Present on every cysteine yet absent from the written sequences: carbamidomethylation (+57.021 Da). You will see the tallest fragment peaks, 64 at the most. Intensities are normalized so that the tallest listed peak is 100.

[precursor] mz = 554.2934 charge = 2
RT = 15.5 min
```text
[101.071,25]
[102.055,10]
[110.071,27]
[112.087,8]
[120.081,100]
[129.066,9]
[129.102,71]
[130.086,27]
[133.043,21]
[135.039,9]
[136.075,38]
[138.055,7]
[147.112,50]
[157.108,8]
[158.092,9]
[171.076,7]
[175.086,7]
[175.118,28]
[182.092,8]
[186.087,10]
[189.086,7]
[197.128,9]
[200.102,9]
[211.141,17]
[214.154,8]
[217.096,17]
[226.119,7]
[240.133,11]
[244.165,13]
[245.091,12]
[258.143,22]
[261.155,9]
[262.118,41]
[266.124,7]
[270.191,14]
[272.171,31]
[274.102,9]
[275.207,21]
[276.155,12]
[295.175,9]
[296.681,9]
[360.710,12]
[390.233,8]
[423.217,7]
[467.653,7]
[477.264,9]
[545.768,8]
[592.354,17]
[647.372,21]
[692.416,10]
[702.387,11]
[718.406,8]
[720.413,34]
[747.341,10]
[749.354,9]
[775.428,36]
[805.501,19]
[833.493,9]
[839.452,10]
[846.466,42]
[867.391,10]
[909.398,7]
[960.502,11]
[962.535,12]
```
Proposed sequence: FNAGAGLSDKK (prob. 99%)
Formula: C48H78N14O16
Mass error: +0.2 ppm
Share of listed intensity explained: 46%
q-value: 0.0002
Protein match: Obg-like ATPase 1 (LOC116297917, A0A6P8I3M8)
Order not fixed by the main ion series: G6-L7
Annotation:
- 147.112: y1
- 275.207: y2
- 390.233: y3
- 477.264: y4
- 647.372: y6
- 718.406: y7
- 775.428: y8
- 846.466: y9
- 960.502: y10
- 262.118: b2
- 129.102: y1-H2O
- 130.086: y1-NH3
- 245.091: b2-NH3
- 186.087: GAG internal
- 200.102: AGA internal
- 240.133: GLS-H2O internal
- 258.143: GLS internal
- 120.081: immonium F
Probable co-eluting peptide: RLPPQQIEK, 2+, precursor 554.83. Ions: b2 270.191, y2 276.155, b5 592.354, b6 720.413, b7 833.493, b8 962.535

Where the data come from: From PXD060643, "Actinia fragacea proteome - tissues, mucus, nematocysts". Organism: Actinia fragacea. The sample: material: nematocysts; extract: SDT buffer protein extract, trypsin digest. Peptides were produced with trypsin as the protease. The spectra were recorded on Q Exactive HF.